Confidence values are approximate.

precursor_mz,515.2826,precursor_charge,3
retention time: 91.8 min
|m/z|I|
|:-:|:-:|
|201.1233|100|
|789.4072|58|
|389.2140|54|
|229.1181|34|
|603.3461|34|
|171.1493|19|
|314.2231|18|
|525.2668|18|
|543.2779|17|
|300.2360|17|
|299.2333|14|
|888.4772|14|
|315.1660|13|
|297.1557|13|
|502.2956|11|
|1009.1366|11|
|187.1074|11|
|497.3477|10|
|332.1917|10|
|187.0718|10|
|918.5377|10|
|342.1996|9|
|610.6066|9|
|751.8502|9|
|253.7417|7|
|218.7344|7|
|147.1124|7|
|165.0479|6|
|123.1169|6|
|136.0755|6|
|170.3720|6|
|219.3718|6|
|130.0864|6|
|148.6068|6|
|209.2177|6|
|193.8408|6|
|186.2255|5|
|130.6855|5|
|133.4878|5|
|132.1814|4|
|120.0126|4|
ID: DILNSIVGETLGGQK, 99%
Molecular formula: C66H114N18O24; Precursor mass error: +0.4 ppm; Explained intensity: 64%; Cleavages seen: 10 of 14; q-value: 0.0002; Protein: Tubulin-like protein (THSYN_00425, A0A2K8U1W8); Position in protein: 104-118; Residues whose order the peaks leave open: D1-I2, N4-S5, G8-E9, G13-Q14
Ion assignments: 147.1124: y1, 332.1917: y3, 389.2140: y4, 502.2956: y5, 603.3461: y6, 789.4072: y8, 888.4772: y9, 229.1181: b2, 342.1996: b3, 543.2779: b5, 130.0864: y1-NH3, 315.1660: y3-NH3, 525.2668: b5-H2O, 201.1233: a2, 187.0718: GE internal

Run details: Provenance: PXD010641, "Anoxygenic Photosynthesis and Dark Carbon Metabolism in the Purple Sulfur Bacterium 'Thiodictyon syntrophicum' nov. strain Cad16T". organism=Candidatus Thiodictyon syntrophicum str. Cad16. Cell pellets lysed in sodium deoxycholate, sonicated, digested with iST kit; nanoLC C18 column, Q Exactive DDA, label-free quantification with MaxQuant. Experimental condition: strain: Cad16T; genome: GCA_002813775.1; material: cells from in situ dialysis bag culture; medium: autotrophic Pfennig's medium II; setting: Lake Cadagno chemocline, in situ. Digestion was done with trypsin. Instrument: Q Exactive (fragmentation by HCD).